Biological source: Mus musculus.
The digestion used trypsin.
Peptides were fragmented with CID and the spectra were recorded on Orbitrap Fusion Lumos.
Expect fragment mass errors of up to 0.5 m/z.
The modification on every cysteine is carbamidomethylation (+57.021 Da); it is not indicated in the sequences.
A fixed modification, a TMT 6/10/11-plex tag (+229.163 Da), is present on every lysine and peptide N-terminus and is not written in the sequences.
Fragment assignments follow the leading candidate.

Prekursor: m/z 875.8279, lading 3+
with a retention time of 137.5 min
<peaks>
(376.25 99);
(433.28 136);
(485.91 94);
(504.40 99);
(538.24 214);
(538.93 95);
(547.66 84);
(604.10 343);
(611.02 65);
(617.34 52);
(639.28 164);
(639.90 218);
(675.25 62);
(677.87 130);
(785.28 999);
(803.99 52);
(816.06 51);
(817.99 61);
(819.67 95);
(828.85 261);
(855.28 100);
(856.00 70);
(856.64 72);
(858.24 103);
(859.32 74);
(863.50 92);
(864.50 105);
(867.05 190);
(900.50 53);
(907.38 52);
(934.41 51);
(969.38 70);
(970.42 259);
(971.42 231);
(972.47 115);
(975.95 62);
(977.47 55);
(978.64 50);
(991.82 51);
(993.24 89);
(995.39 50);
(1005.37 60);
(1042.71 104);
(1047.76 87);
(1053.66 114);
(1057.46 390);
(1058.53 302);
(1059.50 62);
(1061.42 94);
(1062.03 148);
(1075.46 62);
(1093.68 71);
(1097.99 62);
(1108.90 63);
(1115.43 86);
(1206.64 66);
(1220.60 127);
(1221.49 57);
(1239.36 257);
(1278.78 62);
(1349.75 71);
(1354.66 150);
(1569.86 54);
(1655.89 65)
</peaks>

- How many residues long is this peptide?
  The peptide is 21 residues long.

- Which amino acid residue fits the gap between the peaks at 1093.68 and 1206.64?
  The spacing of 112.96 matches leucine or isoleucine (L/I), whose residue mass is 113.08.

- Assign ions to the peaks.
  376.25: y1
433.28: y2
485.91: y7^2
504.40: y3
604.10: b10^2
611.02: y9^2
617.34: y4
639.28: b11^2
785.28: b13^2
819.67: b14-H2O^2
828.85: b14^2
907.38: b7
970.42: y7
995.39: y17^2
1057.46: y8
1058.53: y8 iso1
1062.03: b18^2
1075.46: b9-H2O
1093.68: b9
1206.64: b10
1220.60: y9
1221.49: y9 iso1
1655.89: b14

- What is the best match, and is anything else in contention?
  SVYGSLASVLAQYSPQQLAGK - 0.99

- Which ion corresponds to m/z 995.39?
  m/z: 995.39 | Ion: y17^2 | Description: the last 17 residues (SLASVLAQYSPQQLAGK), charge 2+

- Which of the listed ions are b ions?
  b7, b9, b10, b11, b13, b14 and b18.